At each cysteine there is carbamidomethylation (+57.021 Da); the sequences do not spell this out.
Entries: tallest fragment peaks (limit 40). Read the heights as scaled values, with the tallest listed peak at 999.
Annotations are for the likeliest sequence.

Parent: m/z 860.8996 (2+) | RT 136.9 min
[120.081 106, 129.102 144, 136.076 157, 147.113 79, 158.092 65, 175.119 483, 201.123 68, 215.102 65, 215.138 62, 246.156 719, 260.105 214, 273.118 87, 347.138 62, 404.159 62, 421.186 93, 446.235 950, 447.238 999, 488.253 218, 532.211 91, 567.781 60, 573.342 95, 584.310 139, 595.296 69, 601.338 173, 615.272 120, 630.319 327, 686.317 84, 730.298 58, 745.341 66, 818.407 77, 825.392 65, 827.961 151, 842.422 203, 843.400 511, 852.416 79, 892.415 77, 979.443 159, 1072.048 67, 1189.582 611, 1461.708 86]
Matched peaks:
120.081 → Imm-F
158.092 → y(1)-NH3
175.119 → y(1)
260.105 → b(2)
273.118 → internal-QSG
347.138 → b(3)
404.159 → b(4)
532.211 → b(5)
595.296 → y(11)²⁺
630.319 → y(6)
745.341 → y(7)
892.415 → y(8)
979.443 → y(9)
1189.582 → y(11)
1461.708 → y(14)
Candidates, best first: {"MQSGQPLSFDPEAASR": "99%"}
Mods: none
Calculated monoisotopic mass: 1719.7886 Da
Cleavages seen: 9 of 15
Cleavage: one end was not made by the enzyme
Residues whose order the peaks leave open: M1-Q2, P6-L7, P11-S15

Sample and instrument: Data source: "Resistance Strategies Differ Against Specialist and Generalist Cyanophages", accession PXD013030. Conditions of this sample: organism: Synechococcus; treatment: cyanophage infection. The peptides come from proteins digested with trypsin. Mass spectrometer: Q Exactive. Fragmentation method: HCD.